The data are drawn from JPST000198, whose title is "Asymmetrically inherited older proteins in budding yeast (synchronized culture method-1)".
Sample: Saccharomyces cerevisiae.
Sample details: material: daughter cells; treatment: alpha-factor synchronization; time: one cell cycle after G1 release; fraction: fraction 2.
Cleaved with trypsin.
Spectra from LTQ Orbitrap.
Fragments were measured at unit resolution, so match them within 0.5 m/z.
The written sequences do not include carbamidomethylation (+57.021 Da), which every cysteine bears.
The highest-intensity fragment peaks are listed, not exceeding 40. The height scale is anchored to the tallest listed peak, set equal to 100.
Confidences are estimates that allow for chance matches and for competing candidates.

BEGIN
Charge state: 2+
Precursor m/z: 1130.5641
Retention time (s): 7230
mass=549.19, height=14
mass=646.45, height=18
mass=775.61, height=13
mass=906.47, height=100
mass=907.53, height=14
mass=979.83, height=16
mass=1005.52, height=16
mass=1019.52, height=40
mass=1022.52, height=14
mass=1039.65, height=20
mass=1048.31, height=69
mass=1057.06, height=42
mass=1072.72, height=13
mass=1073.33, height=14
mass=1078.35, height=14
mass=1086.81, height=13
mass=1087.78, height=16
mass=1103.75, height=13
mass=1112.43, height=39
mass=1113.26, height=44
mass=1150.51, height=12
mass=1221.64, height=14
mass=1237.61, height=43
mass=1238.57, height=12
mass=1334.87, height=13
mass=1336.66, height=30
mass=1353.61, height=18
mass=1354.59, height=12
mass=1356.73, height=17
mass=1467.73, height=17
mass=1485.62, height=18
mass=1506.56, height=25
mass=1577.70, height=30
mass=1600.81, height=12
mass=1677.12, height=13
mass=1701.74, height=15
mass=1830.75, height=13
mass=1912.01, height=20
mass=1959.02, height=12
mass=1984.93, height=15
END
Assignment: QPGSTIVAGDIMAIMTLDDPSK
P(correct): 0.90
Formula: C96H162N24O34S2
Theoretical neutral mass: 2259.1127 Da
Error: +0.4 ppm
Backbone bonds with an ion: 7 of 21
From protein: Acetyl-CoA carboxylase (ACC1, Q00955)
Protein positions: 753-774
Species: Saccharomyces cerevisiae
Precursor neutral mass: 2259.114 Da
Stretches of unproven order: Q1-V7, G9-D10, M12-A13, T16-K22
Annotation: 775.61 is y7; 906.47 is y8; 1019.52 is y9; 1221.64 is y11; 1334.87 is y12; 1506.56 is y14; 1577.70 is y15; 1039.65 is b11; 1485.62 is b15; 1022.52 is b11-17; 1336.66 is b14-18; 1467.73 is b15-18; 1912.01 is b19-18; 907.53 is y8 13C